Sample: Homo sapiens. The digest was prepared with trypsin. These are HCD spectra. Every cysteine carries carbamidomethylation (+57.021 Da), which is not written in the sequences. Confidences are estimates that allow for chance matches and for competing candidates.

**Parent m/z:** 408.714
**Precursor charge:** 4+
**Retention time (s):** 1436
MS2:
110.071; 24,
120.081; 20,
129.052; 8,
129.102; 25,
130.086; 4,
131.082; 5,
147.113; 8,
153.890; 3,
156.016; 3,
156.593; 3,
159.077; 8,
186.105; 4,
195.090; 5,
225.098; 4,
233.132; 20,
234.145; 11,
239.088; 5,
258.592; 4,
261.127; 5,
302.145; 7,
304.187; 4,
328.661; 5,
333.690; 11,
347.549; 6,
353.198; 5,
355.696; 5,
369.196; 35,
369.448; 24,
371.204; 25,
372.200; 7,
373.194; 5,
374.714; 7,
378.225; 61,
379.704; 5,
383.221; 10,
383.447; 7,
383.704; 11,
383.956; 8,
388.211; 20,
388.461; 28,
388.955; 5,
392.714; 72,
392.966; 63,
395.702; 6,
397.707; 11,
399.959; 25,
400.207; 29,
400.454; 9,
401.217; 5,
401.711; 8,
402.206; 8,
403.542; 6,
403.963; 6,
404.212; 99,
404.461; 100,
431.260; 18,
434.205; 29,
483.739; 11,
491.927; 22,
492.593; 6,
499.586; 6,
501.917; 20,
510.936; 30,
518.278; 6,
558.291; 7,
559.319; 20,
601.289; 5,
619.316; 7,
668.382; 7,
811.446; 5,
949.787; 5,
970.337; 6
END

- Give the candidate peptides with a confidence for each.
  TGHKNKVTM[Oxidation]TFHSK
Estimated probability: 99%
Not ruled out: -

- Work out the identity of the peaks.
  prec-NH3 4+ 404.461
prec-H2O 4+ 404.212
prec-CH4SO 4+ 392.714
prec-CH4SO 4+ M+1 392.966
y12 4+ 369.196
y13 3+ 510.936
y7 2+ 434.205
y3 371.204
y1-H2O 129.102
imm H 110.071
y12 4+ M+1 369.448
y12 3+ 491.927
imm F 120.081
y8 2+ 483.739
b6 2+ 333.690
y2 234.145
b7 2+ 383.221
y1 147.113
b2 159.077
y7-CH4SO 2+ 402.206
y5 619.316
b10 3+ 372.200
b7-NH3 2+ 374.714
y4 518.278
y10 3+ 403.542
b5-NH3 2+ 261.127
int. GH 195.090
y3-H2O 353.198
a2 131.082
y3 2+ 186.105
int. HS 225.098
y1-NH3 130.086